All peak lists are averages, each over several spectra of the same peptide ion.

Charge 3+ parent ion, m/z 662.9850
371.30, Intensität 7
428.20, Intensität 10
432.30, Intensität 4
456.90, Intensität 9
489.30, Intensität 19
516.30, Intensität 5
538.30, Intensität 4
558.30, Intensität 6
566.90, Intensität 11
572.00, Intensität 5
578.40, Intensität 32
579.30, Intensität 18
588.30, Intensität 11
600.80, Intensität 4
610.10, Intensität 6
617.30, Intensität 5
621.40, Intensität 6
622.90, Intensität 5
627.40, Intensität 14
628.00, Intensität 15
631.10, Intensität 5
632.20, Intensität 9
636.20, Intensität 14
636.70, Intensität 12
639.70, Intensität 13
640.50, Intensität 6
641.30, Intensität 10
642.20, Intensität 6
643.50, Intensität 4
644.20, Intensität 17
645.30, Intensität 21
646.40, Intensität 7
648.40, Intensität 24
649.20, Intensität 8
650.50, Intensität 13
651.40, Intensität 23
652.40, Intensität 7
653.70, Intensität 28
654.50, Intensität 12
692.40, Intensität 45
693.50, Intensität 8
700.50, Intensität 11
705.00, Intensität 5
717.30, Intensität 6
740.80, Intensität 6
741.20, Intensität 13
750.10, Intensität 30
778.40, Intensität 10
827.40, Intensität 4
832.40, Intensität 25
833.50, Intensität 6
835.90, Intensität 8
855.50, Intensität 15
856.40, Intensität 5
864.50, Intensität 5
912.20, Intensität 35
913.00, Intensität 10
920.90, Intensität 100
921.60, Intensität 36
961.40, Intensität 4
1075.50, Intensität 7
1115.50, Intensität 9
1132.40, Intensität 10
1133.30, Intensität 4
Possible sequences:
1. HIDAAAIYGNEDEVGDGIK (prob. 99%)
Modifications: none; Intensity explained: 56%; Cleavages seen: 13 of 18; Protein's organism: Schizosaccharomyces pombe; Residues whose order the peaks leave open: H1-A6
Assigned peaks: {"920.90": "b18++", "692.40": "b7", "912.20": "b18-H2O++", "578.40": "b11++", "750.10": "b14++", "832.40": "y8", "648.40": "y12++", "489.30": "y5", "855.50": "b8 or b17-H2O++", "636.20": "b12++", "588.30": "y6", "566.90": "y11++", "700.50": "b13++", "778.40": "b15++", "428.20": "b8++", "1132.40": "y11", "1115.50": "y11-NH3", "456.90": "b9++", "693.50": "b7 iso1", "835.90": "b16++", "1075.50": "y10", "717.30": "y7", "833.50": "y8 iso1", "864.50": "b17++", "705.00": "y13++", "432.30": "y4", "538.30": "y10++", "1133.30": "y11 iso1", "961.40": "y9"}

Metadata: Taxon: Schizosaccharomyces pombe. The technique used to fragment the peptides was CID. Fragment tolerance: 0.5 m/z.